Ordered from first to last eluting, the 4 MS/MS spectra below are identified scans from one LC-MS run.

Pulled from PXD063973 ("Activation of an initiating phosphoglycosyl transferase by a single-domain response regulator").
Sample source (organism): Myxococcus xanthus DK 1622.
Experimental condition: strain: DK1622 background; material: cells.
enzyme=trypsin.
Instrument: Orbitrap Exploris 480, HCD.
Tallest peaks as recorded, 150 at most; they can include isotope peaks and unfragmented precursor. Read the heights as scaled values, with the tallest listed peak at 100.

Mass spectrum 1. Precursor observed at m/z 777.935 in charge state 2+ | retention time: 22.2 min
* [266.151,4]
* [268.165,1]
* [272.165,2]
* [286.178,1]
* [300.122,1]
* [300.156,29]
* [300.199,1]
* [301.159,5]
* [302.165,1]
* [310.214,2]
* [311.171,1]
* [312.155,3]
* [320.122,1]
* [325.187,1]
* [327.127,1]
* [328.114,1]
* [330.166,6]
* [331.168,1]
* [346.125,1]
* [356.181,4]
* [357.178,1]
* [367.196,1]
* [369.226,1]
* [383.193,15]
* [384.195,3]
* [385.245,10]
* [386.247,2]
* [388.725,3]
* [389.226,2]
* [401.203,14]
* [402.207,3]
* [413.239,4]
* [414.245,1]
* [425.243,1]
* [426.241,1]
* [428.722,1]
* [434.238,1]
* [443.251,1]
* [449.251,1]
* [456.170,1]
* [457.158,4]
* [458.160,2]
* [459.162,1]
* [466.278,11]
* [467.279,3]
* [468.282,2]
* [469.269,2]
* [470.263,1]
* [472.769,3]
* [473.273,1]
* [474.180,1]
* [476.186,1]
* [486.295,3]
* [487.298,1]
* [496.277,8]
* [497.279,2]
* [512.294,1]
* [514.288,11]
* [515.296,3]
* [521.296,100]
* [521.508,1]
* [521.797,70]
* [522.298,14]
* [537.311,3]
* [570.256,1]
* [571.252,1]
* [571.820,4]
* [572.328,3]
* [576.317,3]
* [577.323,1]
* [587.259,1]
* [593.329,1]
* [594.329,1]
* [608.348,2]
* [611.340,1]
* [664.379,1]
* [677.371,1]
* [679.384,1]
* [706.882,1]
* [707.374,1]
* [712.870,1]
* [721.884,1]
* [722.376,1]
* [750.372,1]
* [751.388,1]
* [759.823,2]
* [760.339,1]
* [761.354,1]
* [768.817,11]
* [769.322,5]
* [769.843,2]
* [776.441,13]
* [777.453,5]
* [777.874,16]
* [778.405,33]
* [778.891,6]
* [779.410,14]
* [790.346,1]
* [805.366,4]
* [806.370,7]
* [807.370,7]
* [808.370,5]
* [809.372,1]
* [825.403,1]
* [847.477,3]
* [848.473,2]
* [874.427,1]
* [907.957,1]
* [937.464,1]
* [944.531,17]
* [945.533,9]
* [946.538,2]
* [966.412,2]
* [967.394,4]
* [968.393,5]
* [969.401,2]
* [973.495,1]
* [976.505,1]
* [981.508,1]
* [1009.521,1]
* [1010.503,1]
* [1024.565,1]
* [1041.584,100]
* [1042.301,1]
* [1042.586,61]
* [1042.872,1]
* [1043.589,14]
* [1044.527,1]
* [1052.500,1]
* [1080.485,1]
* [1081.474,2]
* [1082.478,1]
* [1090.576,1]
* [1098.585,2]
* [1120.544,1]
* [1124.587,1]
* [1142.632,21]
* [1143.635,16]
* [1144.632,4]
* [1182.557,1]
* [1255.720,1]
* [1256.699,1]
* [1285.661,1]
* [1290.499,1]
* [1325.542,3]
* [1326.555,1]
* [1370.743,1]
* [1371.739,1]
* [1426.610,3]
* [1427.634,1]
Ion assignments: y11 1041.584; y11^2 521.296; y11^2 M+1 521.797; y11 M+1 1042.586; b3 300.156; y12 1142.632; y10 944.531; y12 M+1 1143.635; y11^2 M+2 522.298; y11 M+2 1043.589; internal ADIT 401.203; b5 514.288; y4 466.278; a4 385.245; y10 M+1 945.533; b5-H2O 496.277; internal DIT 330.166; b3 M+1 301.159; b4 413.239; internal PPA 266.151; y12 M+2 1144.632; y12^2 571.820; a5 486.295; internal ADIT M+1 402.207; internal DIT-H2O 312.155; y5 537.311; y8^2 388.725; y9 847.477; y10^2 472.769; y4 M+1 467.279; b5 M+1 515.296; y10 M+2 946.538; y8^2 M+1 389.226; a4 M+1 386.247; b5-H2O M+1 497.279; y4 M+2 468.282; y9 M+1 848.473; y6 608.348; internal PPAPA 434.238; y3 369.226; b6 611.340; y11-NH3 1024.565; y14 1370.743; y13 1255.720; b6-H2O 593.329; y14 M+1 1371.739; a5 M+1 487.298; internal TPPA 367.196; b4 M+1 414.245; y7 679.384; y10^2 M+1 473.273; internal DIT M+1 331.168; b6-H2O M+1 594.329; y4-NH3 449.251; internal APAA 311.171; b3 M+2 302.165
Suggested sequence: IADITPPAPAAAPPPR
Confidence: near certain, 99%
PTMs: none
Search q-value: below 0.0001
Protein's organism: Myxococcus xanthus

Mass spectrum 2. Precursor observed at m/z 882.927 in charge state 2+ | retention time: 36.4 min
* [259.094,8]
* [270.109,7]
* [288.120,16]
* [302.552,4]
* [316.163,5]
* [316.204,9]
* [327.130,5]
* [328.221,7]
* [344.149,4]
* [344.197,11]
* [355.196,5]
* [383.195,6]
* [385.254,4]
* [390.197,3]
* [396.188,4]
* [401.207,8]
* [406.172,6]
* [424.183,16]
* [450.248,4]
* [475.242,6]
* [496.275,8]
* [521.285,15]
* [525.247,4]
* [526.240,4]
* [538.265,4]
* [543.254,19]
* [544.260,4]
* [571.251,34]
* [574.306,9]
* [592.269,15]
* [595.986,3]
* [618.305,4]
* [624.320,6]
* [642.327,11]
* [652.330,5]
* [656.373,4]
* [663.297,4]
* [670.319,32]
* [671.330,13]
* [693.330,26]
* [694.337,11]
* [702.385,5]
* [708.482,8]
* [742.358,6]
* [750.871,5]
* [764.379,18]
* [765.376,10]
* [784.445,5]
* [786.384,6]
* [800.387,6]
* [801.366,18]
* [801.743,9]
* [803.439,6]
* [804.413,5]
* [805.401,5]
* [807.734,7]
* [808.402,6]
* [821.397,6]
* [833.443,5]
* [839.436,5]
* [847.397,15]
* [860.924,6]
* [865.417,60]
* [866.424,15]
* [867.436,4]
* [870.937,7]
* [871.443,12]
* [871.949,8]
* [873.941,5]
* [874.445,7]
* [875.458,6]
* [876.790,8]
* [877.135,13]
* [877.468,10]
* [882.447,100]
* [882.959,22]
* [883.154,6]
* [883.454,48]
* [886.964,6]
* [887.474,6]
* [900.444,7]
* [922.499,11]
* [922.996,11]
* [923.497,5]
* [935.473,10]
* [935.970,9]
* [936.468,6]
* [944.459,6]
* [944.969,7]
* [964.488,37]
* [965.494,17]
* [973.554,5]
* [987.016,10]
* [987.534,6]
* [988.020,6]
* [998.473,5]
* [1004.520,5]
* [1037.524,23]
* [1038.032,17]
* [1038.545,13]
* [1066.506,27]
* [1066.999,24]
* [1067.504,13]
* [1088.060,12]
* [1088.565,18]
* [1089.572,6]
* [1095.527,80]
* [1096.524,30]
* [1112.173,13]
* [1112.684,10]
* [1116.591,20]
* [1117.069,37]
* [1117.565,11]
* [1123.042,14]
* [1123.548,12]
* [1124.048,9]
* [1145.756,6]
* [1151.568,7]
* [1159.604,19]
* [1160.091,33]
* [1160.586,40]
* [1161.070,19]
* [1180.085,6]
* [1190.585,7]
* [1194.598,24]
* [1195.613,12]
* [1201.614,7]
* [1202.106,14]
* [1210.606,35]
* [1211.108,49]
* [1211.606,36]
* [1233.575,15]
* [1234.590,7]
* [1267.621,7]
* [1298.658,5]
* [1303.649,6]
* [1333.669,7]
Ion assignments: y10 1095.527; y8 865.417; y9 964.488; b5 571.251; b6 670.319; y10 M+1 1096.524; y6 693.330; y11 1194.598; a5 543.254; b7 801.366; y7 764.379; y9 M+1 965.494; b4 424.183; y8 M+1 866.424; y4 521.285; y6 M+1 694.337; internal PFV 344.197; a6 642.327; y7 M+1 765.376; internal PFVMV 574.306; b4-H2O 406.172; b3 327.130; y3 450.248; a4 396.188; a5 M+1 544.260; y5-H2O 618.305
Suggested sequence: [Gln->pyro-Glu]-QNTPFVMVTAGDAFQR
Confidence: very likely, 90%
PTMs: cyclisation to pyroglutamate on the N-terminus
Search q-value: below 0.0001
Protein's organism: Myxococcus xanthus

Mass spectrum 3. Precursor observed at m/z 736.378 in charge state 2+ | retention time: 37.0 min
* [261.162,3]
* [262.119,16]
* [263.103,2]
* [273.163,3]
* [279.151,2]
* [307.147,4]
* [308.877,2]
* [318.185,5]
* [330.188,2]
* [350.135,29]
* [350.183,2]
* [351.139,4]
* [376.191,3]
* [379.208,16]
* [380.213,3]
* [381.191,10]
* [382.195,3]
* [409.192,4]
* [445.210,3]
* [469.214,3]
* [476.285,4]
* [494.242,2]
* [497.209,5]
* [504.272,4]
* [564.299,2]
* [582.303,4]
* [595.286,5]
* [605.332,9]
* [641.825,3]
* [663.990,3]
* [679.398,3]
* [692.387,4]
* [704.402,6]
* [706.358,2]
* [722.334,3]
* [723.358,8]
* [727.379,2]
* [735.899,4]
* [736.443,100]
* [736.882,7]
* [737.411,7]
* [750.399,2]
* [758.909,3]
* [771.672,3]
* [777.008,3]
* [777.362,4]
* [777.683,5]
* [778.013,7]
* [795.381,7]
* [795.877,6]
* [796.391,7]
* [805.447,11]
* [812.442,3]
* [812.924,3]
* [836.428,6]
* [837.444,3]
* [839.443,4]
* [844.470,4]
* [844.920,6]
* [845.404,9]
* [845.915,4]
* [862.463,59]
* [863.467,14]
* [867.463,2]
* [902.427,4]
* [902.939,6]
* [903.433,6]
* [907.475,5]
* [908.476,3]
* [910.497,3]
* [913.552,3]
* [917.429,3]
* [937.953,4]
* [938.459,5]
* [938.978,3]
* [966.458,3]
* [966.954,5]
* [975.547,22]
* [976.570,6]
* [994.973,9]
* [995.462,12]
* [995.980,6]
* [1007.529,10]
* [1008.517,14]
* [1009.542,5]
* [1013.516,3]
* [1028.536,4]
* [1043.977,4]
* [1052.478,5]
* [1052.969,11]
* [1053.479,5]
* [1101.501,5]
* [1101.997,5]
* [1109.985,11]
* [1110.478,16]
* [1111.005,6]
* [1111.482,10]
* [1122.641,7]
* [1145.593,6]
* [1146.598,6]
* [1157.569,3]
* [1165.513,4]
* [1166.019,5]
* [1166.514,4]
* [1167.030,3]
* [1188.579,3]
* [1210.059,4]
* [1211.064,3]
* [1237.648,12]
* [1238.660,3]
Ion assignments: y8 862.463; b3 350.135; y9 975.547; y8 M+1 863.467; y11 1237.648; y7 805.447; y5 605.332; y10 1122.641; y6 704.402; b4 497.209; internal FLG 318.185; y8-H2O 844.470; y4 476.285; b3 M+1 351.139; y11 M+1 1238.660; a4 469.214; internal DFL 376.191; prec-H2O^2 727.379
Suggested sequence: SFDFLGTVETLSR
Confidence: near certain, 99%
PTMs: none
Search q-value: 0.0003
Protein's organism: Myxococcus xanthus
Another precursor seems to contribute: GFGFIAQDDGGADVFC[Carbamidomethyl]HHTAIQTDGFR (4+), giving b3 262.119; y3 379.208; b4 409.192; y5 595.286; y7 836.428; y9 1008.517

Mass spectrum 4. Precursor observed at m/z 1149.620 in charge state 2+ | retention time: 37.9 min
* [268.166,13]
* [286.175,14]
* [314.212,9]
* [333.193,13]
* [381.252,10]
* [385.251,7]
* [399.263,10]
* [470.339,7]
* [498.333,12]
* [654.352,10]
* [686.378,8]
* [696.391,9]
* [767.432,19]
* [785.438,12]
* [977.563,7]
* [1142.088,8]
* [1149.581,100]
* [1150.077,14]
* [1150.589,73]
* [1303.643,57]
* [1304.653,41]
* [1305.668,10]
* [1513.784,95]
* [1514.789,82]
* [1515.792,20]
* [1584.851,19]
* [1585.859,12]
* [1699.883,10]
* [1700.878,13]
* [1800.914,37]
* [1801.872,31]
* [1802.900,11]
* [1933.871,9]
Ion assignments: y14 1513.784; y14 M+1 1514.789; y12 1303.643; y12 M+1 1304.653; y17 1800.914; y14 M+2 1515.792; y15 1584.851; b8-H2O 767.432; b3 286.175; b3-H2O 268.166; y16 M+1 1700.878; y2 333.193; b8 785.438; b5 498.333; y15 M+1 1585.859; y16 1699.883; b4 399.263; y12 M+2 1305.668; b4-H2O 381.252; b7-H2O 696.391; internal TLV 314.212; b10-H2O 977.563; a5 470.339
Suggested sequence: LATLVTDAPLPGTSSLEDLAWK
Confidence: very likely, 90%
PTMs: none
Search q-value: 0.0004
Protein's organism: Myxococcus xanthus